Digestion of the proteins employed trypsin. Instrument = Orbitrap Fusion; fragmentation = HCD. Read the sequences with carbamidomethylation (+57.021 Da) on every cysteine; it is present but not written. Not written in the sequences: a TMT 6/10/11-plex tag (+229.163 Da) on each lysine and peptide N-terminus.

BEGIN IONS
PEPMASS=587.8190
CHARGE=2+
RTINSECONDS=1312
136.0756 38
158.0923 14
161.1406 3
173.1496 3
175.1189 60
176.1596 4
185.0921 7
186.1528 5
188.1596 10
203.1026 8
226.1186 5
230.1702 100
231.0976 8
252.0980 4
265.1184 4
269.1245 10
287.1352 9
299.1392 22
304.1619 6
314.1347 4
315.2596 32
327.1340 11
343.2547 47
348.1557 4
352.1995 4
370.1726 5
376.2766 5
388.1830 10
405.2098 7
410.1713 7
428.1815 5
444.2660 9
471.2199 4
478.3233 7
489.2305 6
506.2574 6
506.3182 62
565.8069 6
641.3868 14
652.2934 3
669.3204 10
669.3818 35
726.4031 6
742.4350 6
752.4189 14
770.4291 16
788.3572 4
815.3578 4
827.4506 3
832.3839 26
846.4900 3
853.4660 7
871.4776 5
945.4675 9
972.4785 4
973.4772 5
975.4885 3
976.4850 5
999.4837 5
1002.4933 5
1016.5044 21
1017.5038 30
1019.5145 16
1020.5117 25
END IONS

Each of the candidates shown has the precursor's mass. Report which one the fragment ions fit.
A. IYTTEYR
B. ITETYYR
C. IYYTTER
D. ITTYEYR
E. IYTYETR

Pick C, IYYTTER. Totals of matched b and y ions: 5 for A, 3 for B, 11 for C, 3 for D and 7 for E.

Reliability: secure
What each peak is: 136.0756: imm Y, 158.0923: y1-NH3, 175.1189: y1, 185.0921: internal TT-H2O, 203.1026: internal TT, 230.1702: whole tag, 231.0976: internal TE, 265.1184: internal YT, 287.1352: y2-NH3, 299.1392: internal YY-CO, 304.1619: y2, 315.2596: a1, 327.1340: internal YY, 343.2547: b1, 388.1830: y3-NH3, 405.2098: y3, 410.1713: internal YYT-H2O, 428.1815: internal YYT, 478.3233: a2, 489.2305: y4-NH3, 506.2574: y4, 506.3182: b2, 641.3868: a3, 652.2934: y5-NH3, 669.3204: y5, 669.3818: b3, 742.4350: a4, 752.4189: b4-H2O, 770.4291: b4, 815.3578: y6-NH3, 832.3839: y6, 853.4660: b5-H2O, 871.4776: b5